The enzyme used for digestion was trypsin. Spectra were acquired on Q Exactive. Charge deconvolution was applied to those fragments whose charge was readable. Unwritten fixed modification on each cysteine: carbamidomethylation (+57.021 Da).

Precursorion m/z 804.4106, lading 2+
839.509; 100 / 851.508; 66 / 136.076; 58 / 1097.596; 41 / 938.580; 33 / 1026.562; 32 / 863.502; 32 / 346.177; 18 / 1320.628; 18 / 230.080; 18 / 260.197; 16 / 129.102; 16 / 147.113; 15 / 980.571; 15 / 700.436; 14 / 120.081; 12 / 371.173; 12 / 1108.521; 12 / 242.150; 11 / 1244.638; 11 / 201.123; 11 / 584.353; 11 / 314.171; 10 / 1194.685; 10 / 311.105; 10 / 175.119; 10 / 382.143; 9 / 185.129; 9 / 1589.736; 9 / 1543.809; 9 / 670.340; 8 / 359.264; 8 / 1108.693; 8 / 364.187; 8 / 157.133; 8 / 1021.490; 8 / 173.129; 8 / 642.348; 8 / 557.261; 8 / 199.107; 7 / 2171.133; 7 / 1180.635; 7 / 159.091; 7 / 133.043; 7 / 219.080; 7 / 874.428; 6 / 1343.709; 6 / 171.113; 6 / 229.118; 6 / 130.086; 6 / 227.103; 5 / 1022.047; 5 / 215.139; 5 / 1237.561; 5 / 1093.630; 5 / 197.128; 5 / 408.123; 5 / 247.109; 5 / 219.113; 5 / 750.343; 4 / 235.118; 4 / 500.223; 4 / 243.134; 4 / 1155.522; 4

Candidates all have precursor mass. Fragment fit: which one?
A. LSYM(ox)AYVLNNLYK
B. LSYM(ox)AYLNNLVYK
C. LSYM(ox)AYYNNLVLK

C. Matched b and y ions by option: 7 for A, 7 for B and 10 for C.

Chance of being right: 0.99
Peaks accounted for:
- 129.10: y1-H2O
- 130.09: y1-NH3
- 136.08: imm(Y)
- 147.11: y1
- 173.13: a2
- 201.12: b2
- 260.20: y2
- 346.18: b3-H2O
- 359.26: y3
- 364.19: b3
- 382.14: internal YM(ox)A
- 700.44: y6
- 863.50: y7
- 1026.56: y8
- 1097.60: y9
- 1180.64: y10-CH4SO
- 1244.64: y10
- 1343.71: y11-CH4SO